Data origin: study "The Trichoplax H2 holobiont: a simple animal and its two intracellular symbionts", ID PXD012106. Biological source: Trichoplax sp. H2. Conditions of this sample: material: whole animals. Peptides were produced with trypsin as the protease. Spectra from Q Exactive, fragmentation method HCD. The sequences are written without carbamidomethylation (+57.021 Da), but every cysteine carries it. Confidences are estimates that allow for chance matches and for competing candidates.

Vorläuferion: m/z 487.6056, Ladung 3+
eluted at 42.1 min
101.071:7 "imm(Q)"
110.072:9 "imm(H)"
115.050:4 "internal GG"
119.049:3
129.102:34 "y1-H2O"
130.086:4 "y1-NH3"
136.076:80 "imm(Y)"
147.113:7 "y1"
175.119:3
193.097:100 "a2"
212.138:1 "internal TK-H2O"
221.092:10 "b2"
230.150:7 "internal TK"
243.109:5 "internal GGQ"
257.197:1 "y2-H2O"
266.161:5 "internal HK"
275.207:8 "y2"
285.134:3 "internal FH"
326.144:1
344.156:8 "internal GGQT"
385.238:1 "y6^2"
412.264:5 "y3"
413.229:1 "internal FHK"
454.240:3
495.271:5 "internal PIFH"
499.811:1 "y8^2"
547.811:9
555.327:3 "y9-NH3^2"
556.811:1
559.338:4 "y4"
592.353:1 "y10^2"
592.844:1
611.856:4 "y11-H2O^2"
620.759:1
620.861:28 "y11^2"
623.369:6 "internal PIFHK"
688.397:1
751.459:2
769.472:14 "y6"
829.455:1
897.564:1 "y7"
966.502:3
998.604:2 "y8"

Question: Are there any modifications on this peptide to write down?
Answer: No, none to report.

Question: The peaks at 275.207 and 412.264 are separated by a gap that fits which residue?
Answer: Taking the difference yields 137.057, in agreement with histidine (H), residue mass 137.059.

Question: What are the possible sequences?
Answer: {"GYGGQTKPIFHKK": "almost certain"}

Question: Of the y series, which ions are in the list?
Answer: y1, y2, y3, y4, y6, y7, y8, y10 and y11.

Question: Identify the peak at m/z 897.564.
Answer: You are looking at y7 at m/z 897.564, which corresponds to the last 7 residues (KPIFHKK), charge 1+.

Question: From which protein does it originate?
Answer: Ribosomal protein L44 (TRIADDRAFT_35694, B3RSR2, Trichoplax adhaerens), residues 47 to 59.